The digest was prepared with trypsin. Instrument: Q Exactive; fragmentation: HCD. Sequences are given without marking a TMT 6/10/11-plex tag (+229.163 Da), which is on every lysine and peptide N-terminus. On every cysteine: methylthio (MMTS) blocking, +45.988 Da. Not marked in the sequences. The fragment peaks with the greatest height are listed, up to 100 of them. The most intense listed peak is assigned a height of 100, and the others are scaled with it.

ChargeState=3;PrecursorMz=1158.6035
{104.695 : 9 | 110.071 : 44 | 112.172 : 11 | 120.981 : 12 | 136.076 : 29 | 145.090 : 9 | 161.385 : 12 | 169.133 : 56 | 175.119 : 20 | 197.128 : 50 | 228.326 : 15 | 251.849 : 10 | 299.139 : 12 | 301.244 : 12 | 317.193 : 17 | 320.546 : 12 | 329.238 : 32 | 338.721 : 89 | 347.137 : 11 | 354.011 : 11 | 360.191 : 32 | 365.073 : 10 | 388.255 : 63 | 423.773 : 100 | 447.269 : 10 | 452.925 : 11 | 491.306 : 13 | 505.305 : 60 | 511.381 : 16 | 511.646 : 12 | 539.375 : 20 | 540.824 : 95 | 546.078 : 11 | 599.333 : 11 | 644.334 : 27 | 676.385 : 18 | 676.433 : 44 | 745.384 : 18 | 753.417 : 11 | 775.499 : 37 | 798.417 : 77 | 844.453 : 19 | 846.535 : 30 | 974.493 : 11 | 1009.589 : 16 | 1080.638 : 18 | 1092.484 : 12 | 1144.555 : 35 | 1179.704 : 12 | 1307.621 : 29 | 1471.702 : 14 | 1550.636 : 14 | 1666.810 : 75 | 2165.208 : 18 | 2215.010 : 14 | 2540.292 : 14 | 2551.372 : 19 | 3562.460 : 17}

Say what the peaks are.
mz,ion
175.119,y1
317.193,y3
644.334,y6
745.384,y7
844.453,y8
1144.555,y11
1307.621,y12
1666.810,y15
329.238,b1
539.375,b3
676.433,b4
338.721,b4²⁺
775.499,b5
388.255,b5²⁺
846.535,b6
423.773,b6²⁺
505.305,b7²⁺
1080.638,b8
540.824,b8²⁺
1179.704,b9
676.385,b11²⁺
798.417,b13²⁺
301.244,a1
511.381,a3
169.133,internal VP-CO
197.128,internal VP
360.191,internal PVY
447.269,internal PLHV
110.071,H immonium
136.076,Y immonium

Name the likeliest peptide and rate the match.
  VPLHVAYAVGDEDLVPVYYGNEVTPTEAAR (prob. 99%)

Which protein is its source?
Large ribosomal subunit protein mL38 (MRPL38, A0A5F9C3W0), residues 171 to 200.

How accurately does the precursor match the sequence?
The error is +4.9 ppm, given a calculated m/z of 1158.5979.

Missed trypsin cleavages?
No missed sites.